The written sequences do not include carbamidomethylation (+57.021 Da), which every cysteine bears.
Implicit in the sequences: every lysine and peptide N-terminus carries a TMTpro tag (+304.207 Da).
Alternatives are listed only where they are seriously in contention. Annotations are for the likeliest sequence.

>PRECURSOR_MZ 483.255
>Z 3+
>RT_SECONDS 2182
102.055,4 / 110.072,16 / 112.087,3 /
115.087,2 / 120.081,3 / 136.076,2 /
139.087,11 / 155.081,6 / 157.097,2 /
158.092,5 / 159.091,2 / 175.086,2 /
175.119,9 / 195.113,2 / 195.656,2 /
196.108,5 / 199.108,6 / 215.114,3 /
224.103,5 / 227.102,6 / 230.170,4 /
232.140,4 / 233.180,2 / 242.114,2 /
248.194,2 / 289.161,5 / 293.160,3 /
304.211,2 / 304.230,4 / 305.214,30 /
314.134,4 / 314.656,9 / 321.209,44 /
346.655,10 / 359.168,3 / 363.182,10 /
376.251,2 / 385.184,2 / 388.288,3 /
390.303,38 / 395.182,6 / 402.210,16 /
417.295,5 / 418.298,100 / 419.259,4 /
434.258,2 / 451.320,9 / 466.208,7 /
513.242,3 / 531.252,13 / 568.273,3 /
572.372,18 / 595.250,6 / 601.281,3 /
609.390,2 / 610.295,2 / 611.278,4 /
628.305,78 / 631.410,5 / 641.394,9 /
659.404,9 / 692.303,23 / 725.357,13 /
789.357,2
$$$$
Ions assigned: 175.119 y(1) +R; 232.140 y(2) +G; 466.208 y(4) +SM[+15.9949]; 595.250 y(5) +E; 692.303 y(6) +P; 346.655 y(6)++; 789.357 y(7) +P; 395.182 y(7)++; 418.298 b(1) +I; 572.372 b(3) +PG; 659.404 b(4) +S; 158.092 y(1)-NH3; 215.114 y(2)-NH3; 402.210 y(4)-CH4SO; 531.252 y(5)-CH4SO; 628.305 y(6)-CH4SO; 314.656 y(6)-CH4SO++; 725.357 y(7)-CH4SO; 363.182 y(7)-CH4SO++; 641.394 b(4)-H2O; 390.303 a(1); 631.410 a(4); 155.081 int(PG); 195.113 int(PP); 199.108 int(PE-CO); 224.103 int(PGS-H2O); 227.102 int(PE); 242.114 int(PGS); 314.134 int(PES); 102.055 imm(E); 112.087 imm(R-NH3); 305.214 tag ion
Putative IDs:
- IPGSPPESM[+15.9949]GR - 0.99
Modified residues: oxidation on M9 | Elemental formula: C55[13C]7H103N15[15N]2O20S | Calculated monoisotopic mass: 1446.7462 Da | Cleavages seen: 8 of 10 | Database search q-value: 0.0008 | Neutral mass: 1446.743 Da | Order taken from the database: P2-G3, S8-M9

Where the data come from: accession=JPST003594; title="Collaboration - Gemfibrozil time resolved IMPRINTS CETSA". This one is from Homo sapiens. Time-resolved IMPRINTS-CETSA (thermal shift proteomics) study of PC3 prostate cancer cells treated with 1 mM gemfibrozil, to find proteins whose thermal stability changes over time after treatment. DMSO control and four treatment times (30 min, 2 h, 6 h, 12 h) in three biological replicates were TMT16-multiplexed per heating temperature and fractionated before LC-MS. Sample conditions: strain: PC3; fraction: 8. Proteolysis was carried out with trypsin. Instrument: Q Exactive (fragmentation by HCD).